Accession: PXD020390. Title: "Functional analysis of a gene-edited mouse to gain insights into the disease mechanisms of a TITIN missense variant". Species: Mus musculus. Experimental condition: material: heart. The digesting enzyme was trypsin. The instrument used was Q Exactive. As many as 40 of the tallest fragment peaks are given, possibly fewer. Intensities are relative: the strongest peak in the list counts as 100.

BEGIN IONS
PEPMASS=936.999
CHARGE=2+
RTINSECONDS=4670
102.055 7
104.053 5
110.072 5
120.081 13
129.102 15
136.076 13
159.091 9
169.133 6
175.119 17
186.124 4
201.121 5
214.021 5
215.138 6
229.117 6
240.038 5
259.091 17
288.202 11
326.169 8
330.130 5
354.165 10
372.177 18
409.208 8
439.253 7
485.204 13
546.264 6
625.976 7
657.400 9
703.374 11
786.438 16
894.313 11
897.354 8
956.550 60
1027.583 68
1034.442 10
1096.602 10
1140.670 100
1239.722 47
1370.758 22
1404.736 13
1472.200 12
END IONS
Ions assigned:
a1: 102.06
M immonium: 104.05
y1: 175.12
b2: 259.09
y2: 288.20
b3-H2O: 354.17
b3: 372.18
b4-H2O: 485.20
y5: 657.40
y6: 786.44
y8: 956.55
y9: 1027.58
y10: 1140.67
y11: 1239.72
y12: 1370.76
Interpretation: EELMMVLAGLEQLQIR
Assignment confidence: 99%
Lower-ranked matches: -
Modified residues: none
Molecular formula: C81H141N21O25S2
Explained intensity: 67%
Neutral mass: 1871.983 Da